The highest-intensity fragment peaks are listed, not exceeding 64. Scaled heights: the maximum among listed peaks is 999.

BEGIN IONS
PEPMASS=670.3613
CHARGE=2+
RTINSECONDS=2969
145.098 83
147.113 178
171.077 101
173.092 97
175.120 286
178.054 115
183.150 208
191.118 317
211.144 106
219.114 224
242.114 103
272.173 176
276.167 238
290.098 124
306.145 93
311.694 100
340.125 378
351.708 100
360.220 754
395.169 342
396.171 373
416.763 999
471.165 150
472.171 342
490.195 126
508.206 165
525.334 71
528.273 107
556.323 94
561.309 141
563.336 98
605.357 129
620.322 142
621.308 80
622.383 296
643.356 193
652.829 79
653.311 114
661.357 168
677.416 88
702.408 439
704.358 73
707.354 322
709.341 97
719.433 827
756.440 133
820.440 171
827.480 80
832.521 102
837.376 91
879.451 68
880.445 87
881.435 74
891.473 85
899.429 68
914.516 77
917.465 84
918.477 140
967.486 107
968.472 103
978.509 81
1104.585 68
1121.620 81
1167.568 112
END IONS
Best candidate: AFSSDLPPPRPR (very high)
PTMs: none; Precursor error: +2.7 ppm; Intensity explained: 51%; Bonds covered: 7 of 11; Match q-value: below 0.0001
What each peak is:
m/z 175.120: y_1
m/z 272.173: y_2
m/z 622.383: y_5
m/z 719.433: y_6
m/z 360.220: y_6++
m/z 832.521: y_7
m/z 416.763: y_7++
m/z 1121.620: y_10
m/z 561.309: y_10++
m/z 219.114: b_2
m/z 306.145: b_3
m/z 508.206: b_5
m/z 605.357: y_5-NH3
m/z 702.408: y_6-NH3
m/z 351.708: y_6-NH3++
m/z 1104.585: y_10-NH3
m/z 490.195: b_5-H2O
m/z 191.118: a_2
m/z 661.357: p-H2O++
m/z 183.150: int. LP-CO
m/z 211.144: int. LP
m/z 290.098: int. SSD
Apparently also in the isolation window: ATSTSALSGAGM[Oxidation]LR (2+, m/z 669.84): b_2 173.092, y_6 620.322, y_7 707.354, y_8 820.440, y_9 891.473, y_10 978.509

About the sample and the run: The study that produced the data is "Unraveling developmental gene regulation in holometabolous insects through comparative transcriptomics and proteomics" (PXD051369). The sample was obtained from Bombyx mori. The sample: material: whole animal; time: pupa, day 3 post-pupation; stage: pupa. Proteolytic enzyme: trypsin. Instrument and fragmentation method: Orbitrap Exploris 480, HCD.